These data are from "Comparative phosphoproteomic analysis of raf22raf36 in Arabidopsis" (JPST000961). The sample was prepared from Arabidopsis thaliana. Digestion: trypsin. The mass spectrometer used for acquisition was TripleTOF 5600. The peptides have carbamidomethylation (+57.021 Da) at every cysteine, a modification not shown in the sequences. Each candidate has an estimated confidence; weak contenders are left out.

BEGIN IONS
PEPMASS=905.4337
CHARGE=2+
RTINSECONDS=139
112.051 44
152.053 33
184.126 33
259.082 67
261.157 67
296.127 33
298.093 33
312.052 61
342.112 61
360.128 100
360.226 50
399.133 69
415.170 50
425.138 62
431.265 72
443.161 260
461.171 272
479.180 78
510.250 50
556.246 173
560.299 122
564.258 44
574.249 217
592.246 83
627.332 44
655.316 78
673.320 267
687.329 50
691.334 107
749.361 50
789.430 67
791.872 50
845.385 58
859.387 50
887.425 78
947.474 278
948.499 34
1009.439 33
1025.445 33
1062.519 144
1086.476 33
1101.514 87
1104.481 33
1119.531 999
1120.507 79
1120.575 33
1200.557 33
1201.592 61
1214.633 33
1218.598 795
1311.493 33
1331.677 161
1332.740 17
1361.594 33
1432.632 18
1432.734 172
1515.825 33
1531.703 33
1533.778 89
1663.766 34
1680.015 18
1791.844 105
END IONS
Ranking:
#1 EM[Oxidation]TTIVGDGTTQEAVNK, probability 99%
Chemical formula: C73H124N20O31S
Calculated monoisotopic mass: 1808.8462 Da
Precursor mass error: +3.7 ppm
Share of listed intensity explained: 68%
Measured neutral mass: 1808.853 Da
Peak labels:
| m/z | ion |
|---|---|
| 261.157 | y2 |
| 360.128 | b3-H2O |
| 360.226 | y3 |
| 431.265 | y4 |
| 461.171 | b4-H2O |
| 479.180 | b4 |
| 560.299 | y5 |
| 574.249 | b5-H2O |
| 627.332 | b6-CH4SO |
| 673.320 | b6-H2O |
| 691.334 | b6 |
| 845.385 | b8-H2O |
| 947.474 | y9 |
| 1062.519 | y10 |
| 1101.514 | y11-H2O |
| 1104.481 | b11-H2O |
| 1119.531 | y11 |
| 1201.592 | y12-NH3 |
| 1218.598 | y12 |
| 1331.677 | y13 |
| 1361.594 | b13-H2O |
| 1432.632 | b14-H2O |
| 1432.734 | y14 |
| 1531.703 | b15-H2O |
| 1533.778 | y15 |
| 1663.766 | b16 |